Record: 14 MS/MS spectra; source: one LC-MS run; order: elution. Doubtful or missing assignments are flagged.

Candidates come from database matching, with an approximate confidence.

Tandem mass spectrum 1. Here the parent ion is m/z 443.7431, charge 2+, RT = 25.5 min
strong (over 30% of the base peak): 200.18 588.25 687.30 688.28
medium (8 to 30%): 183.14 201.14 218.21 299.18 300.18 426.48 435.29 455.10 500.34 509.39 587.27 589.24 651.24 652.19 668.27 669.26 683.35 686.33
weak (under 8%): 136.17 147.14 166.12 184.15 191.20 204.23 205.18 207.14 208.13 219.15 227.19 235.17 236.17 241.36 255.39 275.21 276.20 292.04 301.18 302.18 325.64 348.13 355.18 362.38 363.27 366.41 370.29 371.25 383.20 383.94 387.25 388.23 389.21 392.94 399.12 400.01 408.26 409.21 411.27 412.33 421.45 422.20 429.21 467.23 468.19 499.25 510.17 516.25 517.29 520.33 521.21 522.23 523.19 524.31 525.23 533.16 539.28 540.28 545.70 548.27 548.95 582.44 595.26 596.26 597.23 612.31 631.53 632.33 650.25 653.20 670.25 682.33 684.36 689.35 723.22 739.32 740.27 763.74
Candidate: FAEAIHAK 90%
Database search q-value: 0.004
Order not fixed by the main ion series: A4-I5
Peak annotations: 147.14 is y_1; 200.18 is y_2-18; 218.21 is y_2; 348.13 is b_3; 355.18 is y_3; 539.28 is y_5; 540.28 is y_5 isotope; 651.24 is b_6-18 or y_6-17; 668.27 is y_6; 739.32 is y_7; 740.27 is b_7

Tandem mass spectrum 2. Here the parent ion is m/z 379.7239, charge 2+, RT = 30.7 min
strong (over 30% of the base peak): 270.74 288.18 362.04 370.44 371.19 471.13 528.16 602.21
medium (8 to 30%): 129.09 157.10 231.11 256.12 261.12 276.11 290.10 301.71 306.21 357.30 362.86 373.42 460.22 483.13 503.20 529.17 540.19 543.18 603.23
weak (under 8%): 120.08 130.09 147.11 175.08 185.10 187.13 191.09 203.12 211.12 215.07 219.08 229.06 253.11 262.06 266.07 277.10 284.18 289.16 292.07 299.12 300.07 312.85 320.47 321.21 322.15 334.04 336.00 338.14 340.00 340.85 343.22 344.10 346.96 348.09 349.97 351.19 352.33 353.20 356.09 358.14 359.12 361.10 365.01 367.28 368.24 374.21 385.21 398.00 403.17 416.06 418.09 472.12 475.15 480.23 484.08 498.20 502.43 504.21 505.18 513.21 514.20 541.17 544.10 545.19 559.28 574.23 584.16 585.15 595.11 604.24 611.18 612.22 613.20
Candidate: GVVELNK 90%
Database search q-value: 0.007
Protein match: Uncharacterized protein YfdI (yfdI, P76507)
Residues: 229-235
Order not fixed by the main ion series: G1-V2
Peak annotations: 129.09 is a_2 or y_1-18; 147.11 is y_1; 157.10 is b_2; 256.12 is b_3; 261.12 is y_2; 301.71 is y_5^2; 370.44 is precursor-18^2; 385.21 is b_4; 480.23 is b_5-18; 498.20 is b_5; 503.20 is y_4; 504.21 is y_4 isotope; 602.21 is y_5; 603.23 is y_5 isotope; 612.22 is b_6

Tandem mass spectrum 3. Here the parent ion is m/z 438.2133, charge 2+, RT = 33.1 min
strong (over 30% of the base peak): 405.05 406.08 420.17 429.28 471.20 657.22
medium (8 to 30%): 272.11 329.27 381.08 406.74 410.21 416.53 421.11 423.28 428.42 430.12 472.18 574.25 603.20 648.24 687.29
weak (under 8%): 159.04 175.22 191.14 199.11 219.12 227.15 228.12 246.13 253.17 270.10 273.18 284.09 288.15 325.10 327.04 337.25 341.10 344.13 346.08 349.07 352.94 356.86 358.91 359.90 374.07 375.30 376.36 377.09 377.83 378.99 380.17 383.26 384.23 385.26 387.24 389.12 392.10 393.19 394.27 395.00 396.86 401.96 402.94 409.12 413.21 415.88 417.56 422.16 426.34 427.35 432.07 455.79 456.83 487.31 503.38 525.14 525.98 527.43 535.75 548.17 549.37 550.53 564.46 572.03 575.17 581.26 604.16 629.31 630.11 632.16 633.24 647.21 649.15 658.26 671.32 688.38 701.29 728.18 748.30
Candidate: M[Oxidation]AWPQAR 98%
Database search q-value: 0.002
Protein match: Peptidyl-lysine N-acetyltransferase PatZ (patZ, P76594)
Residues: 561-567
Order not fixed by the main ion series: M1-A2
Peak annotations: 159.04 is immonium W; 246.13 is y_2; 329.27 is y_5^2; 374.07 is y_3; 377.09 is a_3; 405.05 is b_3; 429.28 is precursor-18^2; 471.20 is y_4; 472.18 is y_4 isotope; 657.22 is y_5; 658.26 is y_5 isotope; 701.29 is b_6

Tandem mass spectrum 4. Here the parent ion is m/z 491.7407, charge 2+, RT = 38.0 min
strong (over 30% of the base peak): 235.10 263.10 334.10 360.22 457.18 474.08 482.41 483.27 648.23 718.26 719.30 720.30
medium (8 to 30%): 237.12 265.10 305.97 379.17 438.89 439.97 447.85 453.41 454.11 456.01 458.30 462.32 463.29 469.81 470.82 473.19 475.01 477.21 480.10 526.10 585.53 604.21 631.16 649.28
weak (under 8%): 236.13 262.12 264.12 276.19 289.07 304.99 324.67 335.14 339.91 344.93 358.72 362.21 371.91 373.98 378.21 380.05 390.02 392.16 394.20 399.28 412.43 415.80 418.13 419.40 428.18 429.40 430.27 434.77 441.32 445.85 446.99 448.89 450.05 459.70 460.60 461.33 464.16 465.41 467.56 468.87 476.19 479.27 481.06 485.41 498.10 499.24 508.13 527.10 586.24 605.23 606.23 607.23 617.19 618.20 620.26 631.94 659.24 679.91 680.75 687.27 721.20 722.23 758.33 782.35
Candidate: TYNFPQGR 70%
Peak annotations: 237.12 is a_2; 265.10 is b_2; 360.22 is y_3; 379.17 is b_3; 457.18 is y_4; 458.30 is y_4 isotope; 482.41 is precursor-18^2; 508.13 is b_4-18; 526.10 is b_4; 527.10 is b_4 isotope; 604.21 is y_5; 718.26 is y_6

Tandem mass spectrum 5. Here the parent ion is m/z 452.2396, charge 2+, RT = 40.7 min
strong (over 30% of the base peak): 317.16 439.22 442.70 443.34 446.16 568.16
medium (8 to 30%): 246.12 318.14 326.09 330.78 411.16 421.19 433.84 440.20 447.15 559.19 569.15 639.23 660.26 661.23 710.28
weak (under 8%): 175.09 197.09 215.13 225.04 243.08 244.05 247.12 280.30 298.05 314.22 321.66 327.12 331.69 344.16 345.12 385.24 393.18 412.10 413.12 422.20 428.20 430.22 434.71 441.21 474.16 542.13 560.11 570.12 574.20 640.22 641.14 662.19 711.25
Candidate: MAQDIVAR 75%
Peak annotations: 246.12 is y_2; 443.34 is precursor-18^2; 446.16 is b_4; 447.15 is b_4 isotope; 559.19 is b_5; 560.11 is b_5 isotope

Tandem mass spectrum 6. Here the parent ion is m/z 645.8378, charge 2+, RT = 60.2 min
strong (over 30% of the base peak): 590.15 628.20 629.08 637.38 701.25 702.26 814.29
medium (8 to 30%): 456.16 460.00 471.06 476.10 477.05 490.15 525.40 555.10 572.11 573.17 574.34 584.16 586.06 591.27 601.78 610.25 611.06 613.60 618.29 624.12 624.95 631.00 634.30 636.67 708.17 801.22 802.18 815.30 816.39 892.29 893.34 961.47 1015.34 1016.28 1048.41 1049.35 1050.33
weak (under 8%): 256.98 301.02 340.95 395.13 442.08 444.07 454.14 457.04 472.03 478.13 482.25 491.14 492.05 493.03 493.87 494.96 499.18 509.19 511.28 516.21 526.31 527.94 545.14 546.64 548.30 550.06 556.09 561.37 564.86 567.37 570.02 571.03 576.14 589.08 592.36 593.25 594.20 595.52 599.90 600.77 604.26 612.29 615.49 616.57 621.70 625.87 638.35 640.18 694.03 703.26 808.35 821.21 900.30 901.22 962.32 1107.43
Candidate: IQYGEPLVESR 45%
Peak annotations: 444.07 is b_4-18; 490.15 is y_4; 525.40 is y_9^2; 636.67 is precursor-18^2; 801.22 is b_7; 900.30 is b_8; 1049.35 is y_9

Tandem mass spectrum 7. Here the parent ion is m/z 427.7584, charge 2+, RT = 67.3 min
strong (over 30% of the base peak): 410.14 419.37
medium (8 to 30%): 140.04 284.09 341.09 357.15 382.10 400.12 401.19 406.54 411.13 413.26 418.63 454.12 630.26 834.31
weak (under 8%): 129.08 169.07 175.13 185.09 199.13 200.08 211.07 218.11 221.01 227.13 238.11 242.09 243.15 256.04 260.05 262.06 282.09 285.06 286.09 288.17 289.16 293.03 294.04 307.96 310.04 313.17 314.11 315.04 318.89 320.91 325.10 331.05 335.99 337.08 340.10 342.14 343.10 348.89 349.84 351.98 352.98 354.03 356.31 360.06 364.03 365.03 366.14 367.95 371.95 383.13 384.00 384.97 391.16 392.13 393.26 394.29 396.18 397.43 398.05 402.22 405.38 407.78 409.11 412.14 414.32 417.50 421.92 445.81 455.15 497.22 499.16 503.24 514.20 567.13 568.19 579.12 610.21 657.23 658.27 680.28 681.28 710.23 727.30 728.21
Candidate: [Gln->pyro-Glu]-QASAILIR 98%
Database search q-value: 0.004
Protein match: Probable iron export permease protein FetB (fetB, P77307)
Residues: 168-175
Order not fixed by the main ion series: Q1-A4
Peak annotations: 175.13 is y_1; 242.09 is a_3; 288.17 is y_2; 341.09 is b_4; 401.19 is y_3; 402.22 is y_3 isotope; 418.63 is precursor-18^2; 454.12 is b_5; 455.15 is b_5 isotope; 514.20 is y_4; 680.28 is b_7; 681.28 is b_7 isotope

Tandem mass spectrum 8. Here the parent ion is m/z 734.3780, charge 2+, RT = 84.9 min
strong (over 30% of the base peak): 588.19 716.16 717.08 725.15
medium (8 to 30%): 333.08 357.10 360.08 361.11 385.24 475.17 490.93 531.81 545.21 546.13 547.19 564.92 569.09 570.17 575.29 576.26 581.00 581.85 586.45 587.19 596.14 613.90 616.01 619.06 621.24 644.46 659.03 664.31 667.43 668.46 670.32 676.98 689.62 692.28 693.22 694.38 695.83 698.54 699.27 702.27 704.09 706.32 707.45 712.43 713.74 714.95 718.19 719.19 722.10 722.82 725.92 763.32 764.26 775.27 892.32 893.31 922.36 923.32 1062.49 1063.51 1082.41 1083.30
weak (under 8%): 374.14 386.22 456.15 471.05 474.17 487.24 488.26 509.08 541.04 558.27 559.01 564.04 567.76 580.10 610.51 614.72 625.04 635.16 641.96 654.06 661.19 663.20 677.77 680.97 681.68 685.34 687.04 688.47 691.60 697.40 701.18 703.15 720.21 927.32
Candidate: no peptide assigned

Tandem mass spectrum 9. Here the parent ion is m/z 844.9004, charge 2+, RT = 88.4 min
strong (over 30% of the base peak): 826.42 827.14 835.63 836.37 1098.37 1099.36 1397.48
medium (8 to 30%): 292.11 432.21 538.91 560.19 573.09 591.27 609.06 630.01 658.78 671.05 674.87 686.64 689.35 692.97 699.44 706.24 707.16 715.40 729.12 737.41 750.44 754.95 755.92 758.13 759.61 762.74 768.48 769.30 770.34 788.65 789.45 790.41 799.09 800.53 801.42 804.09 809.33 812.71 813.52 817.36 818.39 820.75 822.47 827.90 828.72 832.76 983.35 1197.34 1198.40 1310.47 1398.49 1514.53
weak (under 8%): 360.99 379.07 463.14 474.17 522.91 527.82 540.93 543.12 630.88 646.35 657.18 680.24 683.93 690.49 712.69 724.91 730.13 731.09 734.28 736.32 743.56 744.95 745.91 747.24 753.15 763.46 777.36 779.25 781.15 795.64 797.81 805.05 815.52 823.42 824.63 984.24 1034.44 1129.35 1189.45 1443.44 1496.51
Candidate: YQSLVDM[Oxidation]FEQSVAR 99%
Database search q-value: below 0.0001
Order not fixed by the main ion series: S11-V12
Peak annotations: 292.11 is b_2; 360.99 is b_3-18; 379.07 is b_3; 432.21 is y_4; 474.17 is b_4-18; 543.12 is y_5-17; 560.19 is y_5; 573.09 is b_5-18; 591.27 is b_5; 689.35 is y_6; 690.49 is y_6 isotope; 699.44 is y_12^2; 706.24 is b_6; 763.46 is y_13^2; 835.63 is precursor-18^2; 836.37 is y_7; 983.35 is y_8; 984.24 is y_8 isotope; 1098.37 is y_9; 1099.36 is y_9 isotope; 1129.35 is b_9; 1197.34 is y_10; 1198.40 is y_10 isotope; 1310.47 is y_11; 1397.48 is y_12; 1398.49 is y_12 isotope; 1443.44 is b_12; 1496.51 is b_13-18; 1514.53 is b_13

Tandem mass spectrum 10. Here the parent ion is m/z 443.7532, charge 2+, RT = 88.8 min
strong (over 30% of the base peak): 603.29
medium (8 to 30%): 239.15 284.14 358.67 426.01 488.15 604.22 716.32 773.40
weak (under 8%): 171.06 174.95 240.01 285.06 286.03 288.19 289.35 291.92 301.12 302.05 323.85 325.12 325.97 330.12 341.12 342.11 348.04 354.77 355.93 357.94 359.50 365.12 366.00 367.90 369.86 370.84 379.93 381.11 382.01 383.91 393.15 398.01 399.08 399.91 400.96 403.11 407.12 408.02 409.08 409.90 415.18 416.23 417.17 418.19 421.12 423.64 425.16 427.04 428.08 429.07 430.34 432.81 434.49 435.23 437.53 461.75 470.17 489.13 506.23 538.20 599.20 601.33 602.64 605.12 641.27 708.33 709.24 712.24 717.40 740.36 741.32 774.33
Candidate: AVVEELAR 45% or [Acetyl]-KLDEIAR 15%
More than one sequence is compatible with the scan.
Peak annotations, assuming the first: 171.06 is b_2; 358.67 is y_6^2; 381.11 is b_4-18; 382.01 is b_4-18 isotope; 399.08 is b_4; 470.17 is y_4-18; 488.15 is y_4; 489.13 is y_4 isotope; 599.20 is y_5-18; 716.32 is y_6; 717.40 is y_6 isotope

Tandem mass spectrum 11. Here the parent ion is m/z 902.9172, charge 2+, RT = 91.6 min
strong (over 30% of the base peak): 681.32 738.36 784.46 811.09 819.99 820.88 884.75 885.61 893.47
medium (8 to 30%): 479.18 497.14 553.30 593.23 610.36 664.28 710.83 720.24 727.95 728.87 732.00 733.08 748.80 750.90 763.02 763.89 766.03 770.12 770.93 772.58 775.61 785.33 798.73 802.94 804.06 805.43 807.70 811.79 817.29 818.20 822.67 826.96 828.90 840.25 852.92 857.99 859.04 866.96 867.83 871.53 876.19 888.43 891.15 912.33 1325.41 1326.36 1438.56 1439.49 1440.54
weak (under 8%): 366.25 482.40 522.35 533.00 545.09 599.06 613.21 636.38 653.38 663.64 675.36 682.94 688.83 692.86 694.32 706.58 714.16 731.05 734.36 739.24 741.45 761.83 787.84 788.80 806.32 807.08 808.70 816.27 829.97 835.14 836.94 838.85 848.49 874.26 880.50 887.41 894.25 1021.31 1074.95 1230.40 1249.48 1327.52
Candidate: unassigned

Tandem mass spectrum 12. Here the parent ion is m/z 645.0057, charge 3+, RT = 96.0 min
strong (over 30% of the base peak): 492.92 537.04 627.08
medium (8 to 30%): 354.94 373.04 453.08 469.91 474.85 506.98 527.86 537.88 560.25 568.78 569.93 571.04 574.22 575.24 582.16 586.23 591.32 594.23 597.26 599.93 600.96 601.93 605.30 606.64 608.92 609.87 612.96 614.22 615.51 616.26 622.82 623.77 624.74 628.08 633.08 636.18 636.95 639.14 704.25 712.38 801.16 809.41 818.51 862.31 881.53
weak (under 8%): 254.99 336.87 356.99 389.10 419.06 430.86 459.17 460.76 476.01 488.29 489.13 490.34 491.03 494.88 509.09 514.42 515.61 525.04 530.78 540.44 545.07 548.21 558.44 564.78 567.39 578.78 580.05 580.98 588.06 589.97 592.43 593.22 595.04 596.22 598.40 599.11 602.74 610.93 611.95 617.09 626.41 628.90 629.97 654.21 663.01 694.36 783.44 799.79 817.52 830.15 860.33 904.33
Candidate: unassigned

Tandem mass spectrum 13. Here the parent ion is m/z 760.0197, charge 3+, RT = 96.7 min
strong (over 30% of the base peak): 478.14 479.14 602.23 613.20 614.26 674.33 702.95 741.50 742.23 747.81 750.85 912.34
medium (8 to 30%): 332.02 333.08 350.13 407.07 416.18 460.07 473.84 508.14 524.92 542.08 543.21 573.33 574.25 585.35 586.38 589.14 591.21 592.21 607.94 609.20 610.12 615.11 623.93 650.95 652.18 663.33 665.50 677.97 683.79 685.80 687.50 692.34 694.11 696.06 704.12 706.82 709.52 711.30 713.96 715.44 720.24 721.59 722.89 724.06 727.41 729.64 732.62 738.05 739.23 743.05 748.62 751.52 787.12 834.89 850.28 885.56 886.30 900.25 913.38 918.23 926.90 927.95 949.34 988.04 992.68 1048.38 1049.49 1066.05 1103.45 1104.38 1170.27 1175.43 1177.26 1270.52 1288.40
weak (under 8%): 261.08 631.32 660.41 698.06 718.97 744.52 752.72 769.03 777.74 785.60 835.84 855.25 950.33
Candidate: none found

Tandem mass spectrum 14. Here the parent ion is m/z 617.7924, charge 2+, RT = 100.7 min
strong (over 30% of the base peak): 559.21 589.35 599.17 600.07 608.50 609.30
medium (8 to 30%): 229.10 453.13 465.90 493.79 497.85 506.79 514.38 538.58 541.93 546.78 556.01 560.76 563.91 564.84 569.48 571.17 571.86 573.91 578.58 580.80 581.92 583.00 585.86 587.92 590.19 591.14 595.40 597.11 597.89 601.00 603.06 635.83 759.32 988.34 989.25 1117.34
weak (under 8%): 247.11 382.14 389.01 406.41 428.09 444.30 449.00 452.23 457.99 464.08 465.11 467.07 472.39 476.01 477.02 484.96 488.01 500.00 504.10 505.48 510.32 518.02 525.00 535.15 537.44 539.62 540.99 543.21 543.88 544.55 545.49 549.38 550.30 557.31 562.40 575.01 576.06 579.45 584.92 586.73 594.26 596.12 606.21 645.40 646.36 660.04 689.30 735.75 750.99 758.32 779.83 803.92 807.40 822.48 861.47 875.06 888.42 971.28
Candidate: AADGIM[Oxidation]NWLEV 98%
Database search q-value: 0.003
Protein match: Glutamate synthase [NADPH] small chain (gltD, P09832)
Residues: 462-472
Order not fixed by the main ion series: A1-I5, M6-N7, W8-L9
Peak annotations: 229.10 is y_2-18; 247.11 is y_2; 428.09 is b_5; 608.50 is precursor-18^2; 689.30 is b_7; 807.40 is y_6; 971.28 is b_9-17; 988.34 is b_9; 989.25 is b_9 isotope; 1117.34 is b_10

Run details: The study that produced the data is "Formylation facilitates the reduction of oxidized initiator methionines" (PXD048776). The sample was sourced from Escherichia coli. The study asks how formylation or acetylation of initiator methionines affects their oxidation and their enzymatic reduction by methionine sulfoxide reductases. These two runs appear to be in vitro assays of a formylated MobB N-terminal substrate reduced by MsrA or by MsrB. The sample: method: C18 nanoLC, Orbitrap Fusion Lumos, positive mode, DDA CID. Protein cleavage by trypsin. Fragmentation was done with CID. Low-resolution MS/MS; allow 0.5 m/z on fragment masses.